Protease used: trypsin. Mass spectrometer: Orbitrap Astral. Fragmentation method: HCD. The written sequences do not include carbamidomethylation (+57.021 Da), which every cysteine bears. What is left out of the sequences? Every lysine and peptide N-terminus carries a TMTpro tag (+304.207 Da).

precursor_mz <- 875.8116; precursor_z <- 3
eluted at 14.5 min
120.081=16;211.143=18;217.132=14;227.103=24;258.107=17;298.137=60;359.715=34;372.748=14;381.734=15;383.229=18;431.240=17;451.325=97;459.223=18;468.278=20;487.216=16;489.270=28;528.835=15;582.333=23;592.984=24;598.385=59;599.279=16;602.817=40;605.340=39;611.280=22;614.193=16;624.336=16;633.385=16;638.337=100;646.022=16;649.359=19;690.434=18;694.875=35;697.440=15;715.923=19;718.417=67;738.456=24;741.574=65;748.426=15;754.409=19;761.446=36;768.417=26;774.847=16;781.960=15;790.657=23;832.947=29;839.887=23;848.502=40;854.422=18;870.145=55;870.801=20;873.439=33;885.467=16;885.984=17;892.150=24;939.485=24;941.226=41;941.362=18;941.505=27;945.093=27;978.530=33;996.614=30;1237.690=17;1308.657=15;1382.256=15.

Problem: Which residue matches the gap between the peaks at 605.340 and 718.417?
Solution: They sit 113.077 apart, and that matches leucine or isoleucine (L/I) (residue mass 113.084).

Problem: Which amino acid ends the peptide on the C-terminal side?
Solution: Lysine (K).

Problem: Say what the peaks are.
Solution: 120.081 -> imm(F), 211.143 -> int(LP), 227.103 -> int(PE), 298.137 -> int(PEA), 359.715 -> b3++, 451.325 -> y1, 468.278 -> b1, 487.216 -> int(PYPE), 598.385 -> y2, 602.817 -> b7++, 605.340 -> b2, 638.337 -> b8++, 690.434 -> a3, 694.875 -> b9++, 718.417 -> b3, 761.446 -> y3, 768.417 -> b10++, 832.947 -> b11++, 870.145 -> prec-NH3+++, 978.530 -> b5, 1237.690 -> y7

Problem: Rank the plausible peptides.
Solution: YHLPYPEAIFEISYFK
Estimated probability: 99%

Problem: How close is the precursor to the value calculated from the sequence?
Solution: Calculated m/z: 875.8131; error: -1.8 ppm.

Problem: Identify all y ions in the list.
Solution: y1, y2, y3 and y7.

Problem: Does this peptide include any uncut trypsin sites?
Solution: None.